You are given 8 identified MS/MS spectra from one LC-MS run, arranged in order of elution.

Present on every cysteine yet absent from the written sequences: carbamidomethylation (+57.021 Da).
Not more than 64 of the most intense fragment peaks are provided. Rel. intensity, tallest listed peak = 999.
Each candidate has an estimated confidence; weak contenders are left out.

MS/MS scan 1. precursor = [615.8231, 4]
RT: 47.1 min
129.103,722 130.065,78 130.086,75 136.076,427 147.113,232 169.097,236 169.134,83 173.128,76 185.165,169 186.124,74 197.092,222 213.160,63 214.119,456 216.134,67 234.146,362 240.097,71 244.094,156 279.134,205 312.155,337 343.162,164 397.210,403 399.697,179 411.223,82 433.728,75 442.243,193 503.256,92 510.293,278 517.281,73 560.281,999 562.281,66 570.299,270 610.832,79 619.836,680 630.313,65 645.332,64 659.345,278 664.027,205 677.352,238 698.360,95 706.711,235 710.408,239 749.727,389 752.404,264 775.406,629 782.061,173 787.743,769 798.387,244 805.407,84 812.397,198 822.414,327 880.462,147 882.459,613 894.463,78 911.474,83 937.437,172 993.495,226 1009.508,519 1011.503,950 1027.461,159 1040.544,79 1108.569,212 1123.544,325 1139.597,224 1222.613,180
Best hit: VNEQGNRIPVDVKEGDTVIYSK (confident)
Fragment matches:
129.103,722 [y1-H2O] 130.065,78 [unassigned] 130.086,75 [y1-NH3] 136.076,427 [immonium Y] 147.113,232 [y1] 169.097,236 [unassigned] 169.134,83 [unassigned] 173.128,76 [unassigned] 185.165,169 [internal VI-CO] 186.124,74 [a2] 197.092,222 [b2-NH3] 213.160,63 [internal VI] 214.119,456 [b2] 216.134,67 [y2-H2O] 234.146,362 [y2] 240.097,71 [unassigned] 244.094,156 [internal NE] 279.134,205 [unassigned] 312.155,337 [internal PVD] 343.162,164 [b3] 397.210,403 [y3] 399.697,179 [b7^2] 411.223,82 [internal PVDV] 433.728,75 [unassigned] 442.243,193 [unassigned] 503.256,92 [unassigned] 510.293,278 [y4] 517.281,73 [y14^3] 560.281,999 [unassigned] 562.281,66 [unassigned] 570.299,270 [y10^2] 610.832,79 [y11-H2O^2] 619.836,680 [y11^2] 630.313,65 [unassigned] 645.332,64 [unassigned] 659.345,278 [unassigned] 664.027,205 [y18^3] 677.352,238 [y12^2] 698.360,95 [unassigned] 706.711,235 [y19^3] 710.408,239 [y6] 749.727,389 [y20^3] 752.404,264 [unassigned] 775.406,629 [y14^2] 782.061,173 [unassigned] 787.743,769 [y21^3] 798.387,244 [b7] 805.407,84 [unassigned] 812.397,198 [unassigned] 822.414,327 [unassigned] 880.462,147 [unassigned] 882.459,613 [y8] 894.463,78 [unassigned] 911.474,83 [b8] 937.437,172 [unassigned] 993.495,226 [y9-H2O] 1009.508,519 [unassigned] 1011.503,950 [y9] 1027.461,159 [unassigned] 1040.544,79 [unassigned] 1108.569,212 [unassigned] 1123.544,325 [unassigned] 1139.597,224 [y10] 1222.613,180 [b11]

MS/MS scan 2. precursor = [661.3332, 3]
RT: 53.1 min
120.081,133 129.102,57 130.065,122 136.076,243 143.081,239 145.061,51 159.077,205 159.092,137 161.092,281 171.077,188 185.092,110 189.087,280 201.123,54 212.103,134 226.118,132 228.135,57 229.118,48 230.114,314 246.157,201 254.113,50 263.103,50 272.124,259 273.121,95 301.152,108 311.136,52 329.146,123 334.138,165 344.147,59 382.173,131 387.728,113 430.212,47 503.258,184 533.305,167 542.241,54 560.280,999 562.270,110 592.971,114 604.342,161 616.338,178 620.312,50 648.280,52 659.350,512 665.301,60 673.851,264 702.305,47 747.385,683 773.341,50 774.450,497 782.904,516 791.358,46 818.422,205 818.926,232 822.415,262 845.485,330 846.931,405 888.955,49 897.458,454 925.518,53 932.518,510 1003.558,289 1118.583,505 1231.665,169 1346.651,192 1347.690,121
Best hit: STTGAAFDLDASAIGAGSNKK (confident)
Fragment matches:
120.081,133 [immonium F] 129.102,57 [y1-H2O] 130.065,122 [unassigned] 136.076,243 [unassigned] 143.081,239 [internal AA] 145.061,51 [internal GS] 159.077,205 [internal TG] 159.092,137 [unassigned] 161.092,281 [a2] 171.077,188 [b2-H2O] 185.092,110 [unassigned] 189.087,280 [b2] 201.123,54 [internal DL-CO] 212.103,134 [internal TGA-H2O] 226.118,132 [unassigned] 228.135,57 [unassigned] 229.118,48 [internal DL] 230.114,314 [internal TGA] 246.157,201 [unassigned] 254.113,50 [unassigned] 263.103,50 [internal FD] 272.124,259 [b3-H2O] 273.121,95 [internal GAGS] 301.152,108 [internal TGAA] 311.136,52 [unassigned] 329.146,123 [b4-H2O] 334.138,165 [internal AFD] 344.147,59 [internal DLD] 382.173,131 [unassigned] 387.728,113 [y8^2] 430.212,47 [unassigned] 503.258,184 [unassigned] 533.305,167 [y5] 542.241,54 [unassigned] 560.280,999 [unassigned] 562.270,110 [unassigned] 592.971,114 [unassigned] 604.342,161 [y6] 616.338,178 [y13^2] 620.312,50 [unassigned] 648.280,52 [unassigned] 659.350,512 [unassigned] 665.301,60 [unassigned] 673.851,264 [y14^2] 702.305,47 [unassigned] 747.385,683 [y15^2] 773.341,50 [unassigned] 774.450,497 [y8] 782.904,516 [y16^2] 791.358,46 [unassigned] 818.422,205 [y17^2] 818.926,232 [y17^2 iso1] 822.415,262 [unassigned] 845.485,330 [y9] 846.931,405 [y18^2] 888.955,49 [unassigned] 897.458,454 [y19^2] 925.518,53 [unassigned] 932.518,510 [y10] 1003.558,289 [y11] 1118.583,505 [y12] 1231.665,169 [y13] 1346.651,192 [unassigned] 1347.690,121 [unassigned]

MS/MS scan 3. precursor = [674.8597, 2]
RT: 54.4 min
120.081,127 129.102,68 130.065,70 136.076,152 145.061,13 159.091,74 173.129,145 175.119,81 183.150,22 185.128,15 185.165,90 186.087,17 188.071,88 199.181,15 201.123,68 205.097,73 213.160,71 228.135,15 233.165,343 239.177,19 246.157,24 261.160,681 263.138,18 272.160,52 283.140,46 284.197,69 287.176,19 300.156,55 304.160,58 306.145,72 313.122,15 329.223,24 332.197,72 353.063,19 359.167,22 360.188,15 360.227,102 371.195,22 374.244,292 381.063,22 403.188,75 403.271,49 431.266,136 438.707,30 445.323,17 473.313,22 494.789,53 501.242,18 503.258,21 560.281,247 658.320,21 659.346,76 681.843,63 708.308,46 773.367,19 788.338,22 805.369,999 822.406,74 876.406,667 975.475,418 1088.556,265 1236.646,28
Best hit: IFLVAPSSTEER (confident)
Fragment matches:
120.081,127 [immonium F] 129.102,68 [unassigned] 130.065,70 [unassigned] 136.076,152 [unassigned] 145.061,13 [unassigned] 159.091,74 [unassigned] 173.129,145 [unassigned] 175.119,81 [y1] 183.150,22 [unassigned] 185.128,15 [unassigned] 185.165,90 [internal LV-CO] 186.087,17 [unassigned] 188.071,88 [unassigned] 199.181,15 [unassigned] 201.123,68 [unassigned] 205.097,73 [unassigned] 213.160,71 [internal LV] 228.135,15 [unassigned] 233.165,343 [a2] 239.177,19 [unassigned] 246.157,24 [unassigned] 261.160,681 [b2] 263.138,18 [unassigned] 272.160,52 [unassigned] 283.140,46 [unassigned] 284.197,69 [internal LVA] 287.176,19 [unassigned] 300.156,55 [unassigned] 304.160,58 [y2] 306.145,72 [unassigned] 313.122,15 [unassigned] 329.223,24 [unassigned] 332.197,72 [unassigned] 353.063,19 [unassigned] 359.167,22 [unassigned] 360.188,15 [unassigned] 360.227,102 [internal FLV] 371.195,22 [unassigned] 374.244,292 [b3] 381.063,22 [unassigned] 403.188,75 [y7^2] 403.271,49 [unassigned] 431.266,136 [internal FLVA] 438.707,30 [y8^2] 445.323,17 [unassigned] 473.313,22 [b4] 494.789,53 [unassigned] 501.242,18 [unassigned] 503.258,21 [unassigned] 560.281,247 [unassigned] 658.320,21 [unassigned] 659.346,76 [unassigned] 681.843,63 [unassigned] 708.308,46 [unassigned] 773.367,19 [unassigned] 788.338,22 [y7-NH3] 805.369,999 [y7] 822.406,74 [unassigned] 876.406,667 [y8] 975.475,418 [y9] 1088.556,265 [y10] 1236.646,28 [unassigned]

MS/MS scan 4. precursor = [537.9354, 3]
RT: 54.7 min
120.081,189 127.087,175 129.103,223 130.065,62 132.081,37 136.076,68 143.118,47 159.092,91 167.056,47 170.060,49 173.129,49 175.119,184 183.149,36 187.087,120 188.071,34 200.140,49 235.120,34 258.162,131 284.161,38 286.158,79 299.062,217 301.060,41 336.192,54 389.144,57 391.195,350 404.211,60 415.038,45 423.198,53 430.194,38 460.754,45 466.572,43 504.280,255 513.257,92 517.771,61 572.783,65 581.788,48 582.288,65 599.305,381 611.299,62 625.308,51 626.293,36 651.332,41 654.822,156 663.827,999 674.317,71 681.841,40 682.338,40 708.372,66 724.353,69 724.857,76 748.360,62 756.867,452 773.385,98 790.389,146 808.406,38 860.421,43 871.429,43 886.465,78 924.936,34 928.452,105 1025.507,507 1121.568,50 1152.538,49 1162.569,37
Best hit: VWEYNLPSRYER (confident)
Fragment matches:
120.081,189 [unassigned] 127.087,175 [unassigned] 129.103,223 [unassigned] 130.065,62 [unassigned] 132.081,37 [unassigned] 136.076,68 [immonium Y] 143.118,47 [unassigned] 159.092,91 [immonium W] 167.056,47 [unassigned] 170.060,49 [unassigned] 173.129,49 [unassigned] 175.119,184 [y1] 183.149,36 [unassigned] 187.087,120 [unassigned] 188.071,34 [unassigned] 200.140,49 [unassigned] 235.120,34 [unassigned] 258.162,131 [a2] 284.161,38 [unassigned] 286.158,79 [b2] 299.062,217 [unassigned] 301.060,41 [unassigned] 336.192,54 [unassigned] 389.144,57 [unassigned] 391.195,350 [unassigned] 404.211,60 [y6^2] 415.038,45 [unassigned] 423.198,53 [unassigned] 430.194,38 [unassigned] 460.754,45 [y7^2] 466.572,43 [unassigned] 504.280,255 [unassigned] 513.257,92 [unassigned] 517.771,61 [y8^2] 572.783,65 [unassigned] 581.788,48 [unassigned] 582.288,65 [unassigned] 599.305,381 [y9^2] 611.299,62 [unassigned] 625.308,51 [unassigned] 626.293,36 [unassigned] 651.332,41 [unassigned] 654.822,156 [b10^2] 663.827,999 [y10^2] 674.317,71 [unassigned] 681.841,40 [unassigned] 682.338,40 [unassigned] 708.372,66 [unassigned] 724.353,69 [unassigned] 724.857,76 [unassigned] 748.360,62 [y11-NH3^2] 756.867,452 [y11^2] 773.385,98 [unassigned] 790.389,146 [y6-NH3] 808.406,38 [unassigned] 860.421,43 [unassigned] 871.429,43 [unassigned] 886.465,78 [unassigned] 924.936,34 [unassigned] 928.452,105 [unassigned] 1025.507,507 [unassigned] 1121.568,50 [unassigned] 1152.538,49 [unassigned] 1162.569,37 [unassigned]

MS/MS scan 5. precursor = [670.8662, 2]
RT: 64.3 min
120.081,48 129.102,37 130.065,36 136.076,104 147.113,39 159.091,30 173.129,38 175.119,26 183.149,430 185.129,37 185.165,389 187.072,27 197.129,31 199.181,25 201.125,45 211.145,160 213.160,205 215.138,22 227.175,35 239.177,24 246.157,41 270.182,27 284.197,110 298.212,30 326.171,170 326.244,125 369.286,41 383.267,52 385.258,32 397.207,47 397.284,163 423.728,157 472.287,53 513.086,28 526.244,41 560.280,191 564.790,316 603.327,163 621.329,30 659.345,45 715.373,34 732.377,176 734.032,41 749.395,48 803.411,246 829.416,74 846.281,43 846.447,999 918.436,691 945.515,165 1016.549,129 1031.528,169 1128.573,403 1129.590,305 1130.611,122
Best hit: VLPIDAEMSPLR (confident)
Fragment matches:
120.081,48 [unassigned] 129.102,37 [unassigned] 130.065,36 [unassigned] 136.076,104 [unassigned] 147.113,39 [unassigned] 159.091,30 [unassigned] 173.129,38 [unassigned] 175.119,26 [y1] 183.149,430 [unassigned] 185.129,37 [unassigned] 185.165,389 [a2] 187.072,27 [unassigned] 197.129,31 [unassigned] 199.181,25 [unassigned] 201.125,45 [unassigned] 211.145,160 [unassigned] 213.160,205 [b2] 215.138,22 [unassigned] 227.175,35 [unassigned] 239.177,24 [unassigned] 246.157,41 [unassigned] 270.182,27 [unassigned] 284.197,110 [unassigned] 298.212,30 [unassigned] 326.171,170 [internal PID] 326.244,125 [unassigned] 369.286,41 [unassigned] 383.267,52 [unassigned] 385.258,32 [y3] 397.207,47 [internal PIDA] 397.284,163 [unassigned] 423.728,157 [unassigned] 472.287,53 [y4] 513.086,28 [unassigned] 526.244,41 [unassigned] 560.280,191 [unassigned] 564.790,316 [y10^2] 603.327,163 [y5] 621.329,30 [y11^2] 659.345,45 [unassigned] 715.373,34 [unassigned] 732.377,176 [y6] 734.032,41 [unassigned] 749.395,48 [unassigned] 803.411,246 [y7] 829.416,74 [unassigned] 846.281,43 [unassigned] 846.447,999 [unassigned] 918.436,691 [y8] 945.515,165 [unassigned] 1016.549,129 [unassigned] 1031.528,169 [y9] 1128.573,403 [y10] 1129.590,305 [unassigned] 1130.611,122 [unassigned]

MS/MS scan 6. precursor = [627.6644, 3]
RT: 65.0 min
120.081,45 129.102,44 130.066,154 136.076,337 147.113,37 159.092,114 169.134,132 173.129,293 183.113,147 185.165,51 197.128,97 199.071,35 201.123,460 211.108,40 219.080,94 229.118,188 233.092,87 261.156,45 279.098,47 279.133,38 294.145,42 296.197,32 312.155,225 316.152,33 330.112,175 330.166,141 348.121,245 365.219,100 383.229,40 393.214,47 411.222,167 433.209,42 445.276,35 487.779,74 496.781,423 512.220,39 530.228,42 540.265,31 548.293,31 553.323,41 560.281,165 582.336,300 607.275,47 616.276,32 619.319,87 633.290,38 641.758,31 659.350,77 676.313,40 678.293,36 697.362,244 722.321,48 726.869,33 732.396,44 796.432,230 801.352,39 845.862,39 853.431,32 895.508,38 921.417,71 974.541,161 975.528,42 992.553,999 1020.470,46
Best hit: EVTVESMIPVVDHAINK (confident)
Fragment matches:
120.081,45 [unassigned] 129.102,44 [y1-H2O] 130.066,154 [unassigned] 136.076,337 [unassigned] 147.113,37 [y1] 159.092,114 [unassigned] 169.134,132 [internal PV-CO] 173.129,293 [unassigned] 183.113,147 [unassigned] 185.165,51 [unassigned] 197.128,97 [internal PV] 199.071,35 [unassigned] 201.123,460 [a2] 211.108,40 [b2-H2O] 219.080,94 [internal SM] 229.118,188 [b2] 233.092,87 [unassigned] 261.156,45 [y2] 279.098,47 [unassigned] 279.133,38 [unassigned] 294.145,42 [unassigned] 296.197,32 [internal PVV] 312.155,225 [b3-H2O] 316.152,33 [internal VES] 330.112,175 [internal ESM-H2O] 330.166,141 [b3] 348.121,245 [internal ESM] 365.219,100 [unassigned] 383.229,40 [unassigned] 393.214,47 [unassigned] 411.222,167 [b4-H2O] 433.209,42 [unassigned] 445.276,35 [y4] 487.779,74 [y9-H2O^2] 496.781,423 [y9^2] 512.220,39 [unassigned] 530.228,42 [unassigned] 540.265,31 [b5-H2O] 548.293,31 [unassigned] 553.323,41 [y10^2] 560.281,165 [unassigned] 582.336,300 [y5] 607.275,47 [unassigned] 616.276,32 [unassigned] 619.319,87 [internal PVVDHA] 633.290,38 [unassigned] 641.758,31 [unassigned] 659.350,77 [unassigned] 676.313,40 [unassigned] 678.293,36 [unassigned] 697.362,244 [y6] 722.321,48 [unassigned] 726.869,33 [unassigned] 732.396,44 [unassigned] 796.432,230 [y7] 801.352,39 [unassigned] 845.862,39 [unassigned] 853.431,32 [unassigned] 895.508,38 [y8] 921.417,71 [unassigned] 974.541,161 [y9-H2O] 975.528,42 [y9-NH3] 992.553,999 [y9] 1020.470,46 [unassigned]

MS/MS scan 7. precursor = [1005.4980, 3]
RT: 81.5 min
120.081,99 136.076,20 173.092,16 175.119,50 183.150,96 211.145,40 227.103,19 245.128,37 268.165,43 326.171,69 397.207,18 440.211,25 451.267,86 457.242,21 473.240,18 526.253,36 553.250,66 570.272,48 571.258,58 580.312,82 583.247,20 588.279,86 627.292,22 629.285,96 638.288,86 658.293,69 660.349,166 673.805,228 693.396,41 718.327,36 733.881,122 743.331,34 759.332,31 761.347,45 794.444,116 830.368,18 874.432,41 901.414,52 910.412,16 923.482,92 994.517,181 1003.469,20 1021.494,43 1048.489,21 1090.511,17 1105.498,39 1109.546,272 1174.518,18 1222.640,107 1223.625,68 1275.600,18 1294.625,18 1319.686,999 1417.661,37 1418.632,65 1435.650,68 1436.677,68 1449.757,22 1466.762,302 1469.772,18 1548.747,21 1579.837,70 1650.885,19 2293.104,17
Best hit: ATLGNMSPEFGSTAAIFPIDAETIEYLR (confident)
Fragment matches:
120.081,99 [immonium F] 136.076,20 [immonium Y] 173.092,16 [b2] 175.119,50 [y1] 183.150,96 [internal PI-CO] 211.145,40 [internal PI] 227.103,19 [internal PE] 245.128,37 [internal FP] 268.165,43 [b3-H2O] 326.171,69 [internal PID] 397.207,18 [internal PIDA] 440.211,25 [b5-NH3] 451.267,86 [y3] 457.242,21 [b5] 473.240,18 [internal FPID] 526.253,36 [internal PIDAE] 553.250,66 [unassigned] 570.272,48 [b6-H2O] 571.258,58 [b6-NH3] 580.312,82 [y4] 583.247,20 [unassigned] 588.279,86 [b6] 627.292,22 [unassigned] 629.285,96 [unassigned] 638.288,86 [unassigned] 658.293,69 [b7-NH3] 660.349,166 [y11^2] 673.805,228 [unassigned] 693.396,41 [y5] 718.327,36 [unassigned] 733.881,122 [y12^2] 743.331,34 [unassigned] 759.332,31 [unassigned] 761.347,45 [unassigned] 794.444,116 [y6] 830.368,18 [unassigned] 874.432,41 [unassigned] 901.414,52 [b9] 910.412,16 [unassigned] 923.482,92 [y7] 994.517,181 [y8] 1003.469,20 [unassigned] 1021.494,43 [unassigned] 1048.489,21 [b10] 1090.511,17 [unassigned] 1105.498,39 [b11] 1109.546,272 [y9] 1174.518,18 [b12-H2O] 1222.640,107 [y10] 1223.625,68 [unassigned] 1275.600,18 [unassigned] 1294.625,18 [unassigned] 1319.686,999 [y11] 1417.661,37 [b15-H2O] 1418.632,65 [b15-NH3] 1435.650,68 [b15] 1436.677,68 [unassigned] 1449.757,22 [unassigned] 1466.762,302 [y12] 1469.772,18 [unassigned] 1548.747,21 [b16] 1579.837,70 [y13] 1650.885,19 [y14] 2293.104,17 [unassigned]

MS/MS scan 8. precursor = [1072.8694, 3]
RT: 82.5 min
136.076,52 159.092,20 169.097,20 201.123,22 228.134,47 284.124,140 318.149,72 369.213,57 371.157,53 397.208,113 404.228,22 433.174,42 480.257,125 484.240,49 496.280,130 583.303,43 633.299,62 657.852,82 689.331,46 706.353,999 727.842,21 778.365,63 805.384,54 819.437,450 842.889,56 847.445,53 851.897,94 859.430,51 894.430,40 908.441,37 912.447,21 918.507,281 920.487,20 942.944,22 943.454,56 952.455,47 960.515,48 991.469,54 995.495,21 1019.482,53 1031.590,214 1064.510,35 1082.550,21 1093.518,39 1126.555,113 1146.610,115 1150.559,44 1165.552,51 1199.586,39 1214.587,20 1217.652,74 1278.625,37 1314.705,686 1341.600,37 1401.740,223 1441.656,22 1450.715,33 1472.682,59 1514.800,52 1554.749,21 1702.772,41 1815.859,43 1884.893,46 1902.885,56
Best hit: M[Oxidation]GIDSGLMGLGHSSITELSPADLVIPEGFTR (probable)
Fragment matches:
136.076,52 [unassigned] 159.092,20 [unassigned] 169.097,20 [internal PA] 201.123,22 [internal SI] 228.134,47 [internal GLG] 284.124,140 [internal PAD] 318.149,72 [b3] 369.213,57 [internal LSPA] 371.157,53 [internal SPAD] 397.208,113 [internal PADL] 404.228,22 [unassigned] 433.174,42 [b4] 480.257,125 [y4] 484.240,49 [unassigned] 496.280,130 [internal PADLV] 583.303,43 [unassigned] 633.299,62 [unassigned] 657.852,82 [y12^2] 689.331,46 [y6-NH3] 706.353,999 [y6] 727.842,21 [b15-H2O^2] 778.365,63 [b16-H2O^2] 805.384,54 [unassigned] 819.437,450 [y7] 842.889,56 [b17-H2O^2] 847.445,53 [unassigned] 851.897,94 [b17^2] 859.430,51 [unassigned] 894.430,40 [unassigned] 908.441,37 [b18^2] 912.447,21 [unassigned] 918.507,281 [y8] 920.487,20 [y17-H2O^2] 942.944,22 [b19-H2O^2] 943.454,56 [unassigned] 952.455,47 [unassigned] 960.515,48 [unassigned] 991.469,54 [b10] 995.495,21 [unassigned] 1019.482,53 [unassigned] 1031.590,214 [y9] 1064.510,35 [unassigned] 1082.550,21 [unassigned] 1093.518,39 [b22^2] 1126.555,113 [unassigned] 1146.610,115 [y10] 1150.559,44 [unassigned] 1165.552,51 [unassigned] 1199.586,39 [b24^2] 1214.587,20 [unassigned] 1217.652,74 [y11] 1278.625,37 [unassigned] 1314.705,686 [y12] 1341.600,37 [b14-H2O] 1401.740,223 [y13] 1441.656,22 [unassigned] 1450.715,33 [unassigned] 1472.682,59 [b15] 1514.800,52 [y14] 1554.749,21 [unassigned] 1702.772,41 [b17] 1815.859,43 [b18] 1884.893,46 [b19-H2O] 1902.885,56 [b19]

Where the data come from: Digestion of the proteins employed trypsin. Precursors were fragmented using HCD; instrument: Q Exactive.